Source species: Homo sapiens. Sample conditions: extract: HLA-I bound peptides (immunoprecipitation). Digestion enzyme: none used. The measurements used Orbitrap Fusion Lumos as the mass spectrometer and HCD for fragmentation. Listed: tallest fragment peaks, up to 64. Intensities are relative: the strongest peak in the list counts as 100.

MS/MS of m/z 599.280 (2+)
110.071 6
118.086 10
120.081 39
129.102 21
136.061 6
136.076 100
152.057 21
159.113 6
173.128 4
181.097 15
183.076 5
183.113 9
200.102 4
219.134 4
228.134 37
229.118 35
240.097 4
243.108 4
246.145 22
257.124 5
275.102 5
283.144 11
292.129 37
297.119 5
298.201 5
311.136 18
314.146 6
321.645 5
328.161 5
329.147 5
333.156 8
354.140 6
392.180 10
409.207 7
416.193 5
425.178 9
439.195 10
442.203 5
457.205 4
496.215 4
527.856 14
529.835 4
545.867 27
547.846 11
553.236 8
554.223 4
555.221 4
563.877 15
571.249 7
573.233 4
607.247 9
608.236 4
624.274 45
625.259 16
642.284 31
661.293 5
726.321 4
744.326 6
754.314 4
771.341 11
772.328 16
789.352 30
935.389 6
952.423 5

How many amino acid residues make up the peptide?
The peptide is 10 residues long.

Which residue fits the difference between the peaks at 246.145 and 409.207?
The gap is 163.062, which matches tyrosine (Y), residue mass 163.063.

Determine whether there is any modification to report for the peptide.
No, nothing to report.

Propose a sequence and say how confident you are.
EAQQNAFYQV
Conf.: high

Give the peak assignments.
118.086 y1, 246.145 y2, 409.207 y3, 329.147 b3, 457.205 b4, 571.249 b5, 642.284 b6, 789.352 b7, 952.423 b8, 228.134 y2-H2O, 229.118 y2-NH3, 392.180 y3-NH3, 183.076 b2-H2O, 311.136 b3-H2O, 439.195 b4-H2O, 553.236 b5-H2O, 554.223 b5-NH3, 624.274 b6-H2O, 625.259 b6-NH3, 771.341 b7-H2O, 772.328 b7-NH3, 935.389 b8-NH3, 200.102 int AQ, 243.108 int QN, 257.124 int QQ, 292.129 int YQ, 314.146 int QNA, 328.161 int AQQ, 333.156 int NAF, 442.203 int AQQN, 120.081 imm. F, 136.076 imm. Y

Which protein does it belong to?
Immunoglobulin G-binding protein A (spa, P38507, Staphylococcus aureus), residues 41 to 50.

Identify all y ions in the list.
y1, y2 and y3.

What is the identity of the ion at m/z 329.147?
m/z: 329.147 | Ion: b3 | Description: the first 3 residues (EAQ), charge 1+

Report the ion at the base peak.
m/z 136.076 is labelled imm. Y, which refers to the immonium ion of tyrosine.